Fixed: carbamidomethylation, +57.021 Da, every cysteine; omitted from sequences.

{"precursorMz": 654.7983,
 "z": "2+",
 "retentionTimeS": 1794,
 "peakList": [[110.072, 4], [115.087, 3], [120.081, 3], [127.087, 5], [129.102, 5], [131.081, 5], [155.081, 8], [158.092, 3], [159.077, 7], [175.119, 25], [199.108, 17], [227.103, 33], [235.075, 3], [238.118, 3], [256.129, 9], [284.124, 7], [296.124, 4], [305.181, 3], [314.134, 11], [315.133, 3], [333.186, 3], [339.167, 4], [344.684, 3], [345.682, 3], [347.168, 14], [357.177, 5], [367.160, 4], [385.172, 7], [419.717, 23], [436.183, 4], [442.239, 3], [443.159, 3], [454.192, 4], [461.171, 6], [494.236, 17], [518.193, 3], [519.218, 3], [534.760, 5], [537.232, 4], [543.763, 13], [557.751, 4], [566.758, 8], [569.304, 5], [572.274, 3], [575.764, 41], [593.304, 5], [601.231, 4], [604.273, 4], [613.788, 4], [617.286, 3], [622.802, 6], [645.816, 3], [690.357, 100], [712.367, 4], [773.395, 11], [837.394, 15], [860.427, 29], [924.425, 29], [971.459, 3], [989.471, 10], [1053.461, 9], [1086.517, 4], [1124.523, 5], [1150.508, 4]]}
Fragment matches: 120.081 -> imm F | 127.087 -> internal GP-CO | 131.081 -> a2 | 155.081 -> internal GP | 158.092 -> y1-NH3 | 159.077 -> b2 | 175.119 -> y1 | 199.108 -> internal PE-CO | 227.103 -> internal PE | 235.075 -> internal SM[Oxidation] | 238.118 -> b3-H2O | 256.129 -> b3 | 284.124 -> internal GPE | 296.124 -> internal PES-H2O | 314.134 -> internal PES | 345.682 -> y6(2+) | 347.168 -> y3 | 357.177 -> a4 | 367.160 -> b4-H2O | 385.172 -> b4 | 454.192 -> b5-H2O | 461.171 -> internal PESM[Oxidation] | 494.236 -> y4 | 543.763 -> y10-CH4SO(2+) | 566.758 -> y10-H2O(2+) | 572.274 -> y11-CH4SO(2+) | 575.764 -> y10(2+) | 593.304 -> y5 | 601.231 -> b6-H2O | 604.273 -> y11(2+) | 622.802 -> parent-CH4SO(2+) | 690.357 -> y6 | 773.395 -> y7-CH4SO | 837.394 -> y7 | 860.427 -> y8-CH4SO | 924.425 -> y8 | 989.471 -> y9-CH4SO | 1053.461 -> y9 | 1086.517 -> y10-CH4SO
Peptide: TGPESM[Oxidation]PVFGDR (0.99)
Formula: C55H85N15O20S
Bond coverage: 10 of 11
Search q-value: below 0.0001
From protein: Cytochrome bc1 complex cytochrome c subunit (qcrC, Q0RFJ2)
Residues: 235-246
Observed mass: 1307.582 Da
Order not fixed by the main ion series: G10-D11

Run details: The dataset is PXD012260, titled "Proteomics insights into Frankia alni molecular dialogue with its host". Sample origin: Frankia alni ACN14a. Sample conditions: strain: ACN14a. Digestion: trypsin. MS/MS acquired on Q Exactive.